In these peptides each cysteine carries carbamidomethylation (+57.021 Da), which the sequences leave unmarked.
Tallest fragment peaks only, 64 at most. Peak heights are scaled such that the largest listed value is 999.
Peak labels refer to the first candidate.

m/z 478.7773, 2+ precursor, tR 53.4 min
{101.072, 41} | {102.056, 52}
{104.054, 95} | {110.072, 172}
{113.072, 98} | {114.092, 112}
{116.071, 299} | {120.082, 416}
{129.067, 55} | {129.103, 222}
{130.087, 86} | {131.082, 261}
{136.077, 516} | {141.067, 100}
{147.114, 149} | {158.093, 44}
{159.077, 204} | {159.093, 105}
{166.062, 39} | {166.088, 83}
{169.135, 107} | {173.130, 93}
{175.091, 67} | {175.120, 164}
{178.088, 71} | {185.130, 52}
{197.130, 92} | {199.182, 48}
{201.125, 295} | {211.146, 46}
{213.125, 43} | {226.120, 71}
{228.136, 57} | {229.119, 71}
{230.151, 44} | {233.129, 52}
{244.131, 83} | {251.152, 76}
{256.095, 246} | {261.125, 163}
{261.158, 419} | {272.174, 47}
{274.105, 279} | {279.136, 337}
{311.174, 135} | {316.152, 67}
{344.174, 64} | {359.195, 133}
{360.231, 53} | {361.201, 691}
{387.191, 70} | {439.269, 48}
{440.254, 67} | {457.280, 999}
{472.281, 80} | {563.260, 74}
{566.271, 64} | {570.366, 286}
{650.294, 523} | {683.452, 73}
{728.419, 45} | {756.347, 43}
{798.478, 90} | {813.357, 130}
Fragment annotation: 147.114 [y1+ +K], 261.158 [y2+ +N], 360.231 [y3+ +V], 457.280 [y4+ +P], 570.366 [y5+ +I], 683.452 [y6+ +I], 798.478 [y7+ +D], 159.077 [b2+ +AS], 274.105 [b3+ +D], 387.191 [b4+ +I], 129.103 [y1-H2O+], 130.087 [y1-NH3+], 244.131 [y2-NH3+], 439.269 [y4-H2O+], 440.254 [y4-NH3+], 141.067 [b2-H2O+], 256.095 [b3-H2O+], 131.082 [a2+], 359.195 [a4+], 311.174 [internal PVN], 316.152 [internal SDI]
Plausible peptides: {"ASDIIPVNK": "99%"}
Molecular formula: C42H73N11O14 | Monoisotopic mass: 955.5338 Da | Precursor mass error: +6.5 ppm | From protein: Presequence protease, mitochondrial (A0A8R2AIX7) | Location: 12-20 | Taxon: Bombyx mori | Order not fixed by the main ion series: A1-S2

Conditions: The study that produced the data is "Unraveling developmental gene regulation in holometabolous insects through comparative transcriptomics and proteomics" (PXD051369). Organism of origin: Bombyx mori. Sample conditions: material: whole animal; time: egg, freshly laid (white); stage: egg. Enzymatic digestion was performed using trypsin. Acquisition details: instrument Orbitrap Exploris 480, fragmentation HCD.